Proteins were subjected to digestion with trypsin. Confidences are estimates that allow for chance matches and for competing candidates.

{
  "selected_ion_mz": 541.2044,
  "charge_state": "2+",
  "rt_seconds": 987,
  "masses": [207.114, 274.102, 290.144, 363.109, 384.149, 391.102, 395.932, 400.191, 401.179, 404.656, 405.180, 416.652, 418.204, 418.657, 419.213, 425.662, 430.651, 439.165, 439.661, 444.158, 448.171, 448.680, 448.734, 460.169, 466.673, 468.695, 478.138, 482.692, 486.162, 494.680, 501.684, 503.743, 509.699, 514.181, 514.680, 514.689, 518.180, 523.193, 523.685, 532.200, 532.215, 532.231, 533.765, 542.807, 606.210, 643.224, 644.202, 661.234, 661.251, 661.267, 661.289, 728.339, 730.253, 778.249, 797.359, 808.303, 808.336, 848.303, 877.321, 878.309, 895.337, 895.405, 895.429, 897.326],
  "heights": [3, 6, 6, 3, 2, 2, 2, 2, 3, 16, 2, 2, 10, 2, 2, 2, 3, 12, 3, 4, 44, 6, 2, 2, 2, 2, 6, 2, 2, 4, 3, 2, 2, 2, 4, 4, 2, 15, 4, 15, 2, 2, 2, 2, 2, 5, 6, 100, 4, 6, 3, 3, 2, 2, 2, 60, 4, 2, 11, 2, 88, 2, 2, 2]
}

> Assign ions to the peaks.
* 274.102 = b3+
* 290.144 = y2+
* 363.109 = int(FY(+79.97)-CO)
* 391.102 = int(FY(+79.97))
* 400.191 = y3-H2O+
* 401.179 = y3-NH3+
* 404.656 = y5++
* 418.204 = y3+
* 439.165 = y6-H2O++
* 439.661 = y6-NH3++
* 448.171 = y6++
* 478.138 = int(SFY(+79.97))
* 532.200 = parent-H2O++
* 643.224 = y4-H2O+
* 644.202 = y4-NH3+
* 661.234 = y4+
* 808.303 = y5+
* 877.321 = y6-H2O+
* 878.309 = y6-NH3+
* 895.337 = y6+

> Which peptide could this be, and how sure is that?
GESFY(+79.97)QDR, 99%

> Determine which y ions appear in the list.
y2, y3, y4, y5 and y6.